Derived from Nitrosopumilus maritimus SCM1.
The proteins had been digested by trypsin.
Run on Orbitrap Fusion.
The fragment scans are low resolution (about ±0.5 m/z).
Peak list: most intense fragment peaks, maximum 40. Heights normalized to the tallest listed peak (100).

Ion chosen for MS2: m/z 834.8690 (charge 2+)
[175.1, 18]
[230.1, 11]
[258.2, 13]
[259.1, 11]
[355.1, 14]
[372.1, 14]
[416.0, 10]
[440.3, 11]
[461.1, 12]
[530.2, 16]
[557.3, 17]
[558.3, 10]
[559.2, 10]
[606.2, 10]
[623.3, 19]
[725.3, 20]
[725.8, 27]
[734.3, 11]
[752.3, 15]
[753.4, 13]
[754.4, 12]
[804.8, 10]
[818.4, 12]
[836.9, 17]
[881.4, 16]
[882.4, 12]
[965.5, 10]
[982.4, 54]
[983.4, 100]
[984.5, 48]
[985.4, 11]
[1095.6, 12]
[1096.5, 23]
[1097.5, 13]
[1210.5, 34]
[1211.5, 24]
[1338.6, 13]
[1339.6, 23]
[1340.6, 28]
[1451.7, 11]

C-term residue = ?
It is lysine (K).

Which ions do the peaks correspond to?
623.3	y5
752.3	y6
881.4	y7
982.4	y8
1095.6	y9
1338.6	y11
258.2	y2-H2O
606.2	y5-NH3
965.5	y8-NH3
557.3	b5-NH3
175.1	a2
734.3	y6-H2O or y12++

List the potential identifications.
TTQENITEEDTMEK (99%)

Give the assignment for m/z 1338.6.
The ion at m/z 1338.6 is y11, corresponding to the last 11 residues (ENITEEDTMEK), charge 1+.

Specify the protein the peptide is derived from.
Uncharacterized protein (Nmar_0830, A9A5L5), residues 108 to 121.